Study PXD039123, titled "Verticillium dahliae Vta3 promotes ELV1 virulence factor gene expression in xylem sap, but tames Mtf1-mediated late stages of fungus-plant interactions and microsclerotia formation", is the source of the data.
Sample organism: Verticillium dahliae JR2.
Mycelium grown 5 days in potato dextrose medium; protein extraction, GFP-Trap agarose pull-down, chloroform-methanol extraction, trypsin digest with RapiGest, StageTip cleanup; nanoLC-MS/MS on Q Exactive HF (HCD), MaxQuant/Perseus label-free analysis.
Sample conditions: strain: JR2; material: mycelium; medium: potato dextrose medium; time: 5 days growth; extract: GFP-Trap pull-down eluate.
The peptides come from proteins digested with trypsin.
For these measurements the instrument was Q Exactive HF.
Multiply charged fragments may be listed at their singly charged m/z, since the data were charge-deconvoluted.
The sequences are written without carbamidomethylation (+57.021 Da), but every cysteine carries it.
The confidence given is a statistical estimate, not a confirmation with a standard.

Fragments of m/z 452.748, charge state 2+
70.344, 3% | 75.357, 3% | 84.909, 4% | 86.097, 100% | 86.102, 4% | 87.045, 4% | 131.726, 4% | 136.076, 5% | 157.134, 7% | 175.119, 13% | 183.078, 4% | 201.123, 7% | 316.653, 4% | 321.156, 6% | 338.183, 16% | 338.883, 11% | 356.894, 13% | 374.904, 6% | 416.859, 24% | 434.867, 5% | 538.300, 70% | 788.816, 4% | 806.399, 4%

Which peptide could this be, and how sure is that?
[-17.0265]-QAALSLYR 95%

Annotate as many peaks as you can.
Imm-L/I: 86.097
y(4): 538.300
y(2): 338.183
y(1): 175.119
int LS: 201.123
y(2)-NH3: 321.156
Imm-Y: 136.076
b(2): 183.078

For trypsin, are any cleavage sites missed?
Missed cleavages: none.

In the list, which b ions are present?
b2.

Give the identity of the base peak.
The signal at m/z 86.097 is annotated Imm-L/I: the immonium ion of leucine or isoleucine.

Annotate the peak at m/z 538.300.
Assignment for m/z 538.300: y(4), i.e. the last 4 residues (SLYR), charge 1+.